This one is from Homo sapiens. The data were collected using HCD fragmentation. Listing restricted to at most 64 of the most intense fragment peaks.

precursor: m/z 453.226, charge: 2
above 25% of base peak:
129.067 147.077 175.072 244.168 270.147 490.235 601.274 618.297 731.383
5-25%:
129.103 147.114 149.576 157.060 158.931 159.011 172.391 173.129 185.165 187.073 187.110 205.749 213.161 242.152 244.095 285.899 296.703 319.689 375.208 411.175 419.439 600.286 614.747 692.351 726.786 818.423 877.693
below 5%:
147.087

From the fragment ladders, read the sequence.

The 2+ precursor at m/z 453.226 corresponds to a neutral mass of 904.437 Da.

y series from the C-terminal end, starting value H2O + H+ (19.018):
y1 147.114: +128.096 = K
y2 244.168: +97.054 = P
y3 375.208: +131.040 = M
y4 490.235: +115.027 = D
y5 618.297: +128.062 = Q
y6 731.383: +113.086 = L/I
y7 818.423: +87.040 = S
Beyond the last y ion, up to the whole peptide (MH+): 87.02 = S

The peptide assignment is SSLQDMPK, for which the calculated mass is 904.432 Da. Telling L from I takes more than these masses.

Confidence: very high
Peak annotations:
129.103  y1-18
147.077  a2
147.114  y1
157.060  b2-18
175.072  b2
242.152  internal LQ
244.095  internal QD
244.168  y2
270.147  b3-18
375.208  y3
490.235  y4
600.286  y5-18
601.274  y5-17
618.297  y5
731.383  y6
818.423  y7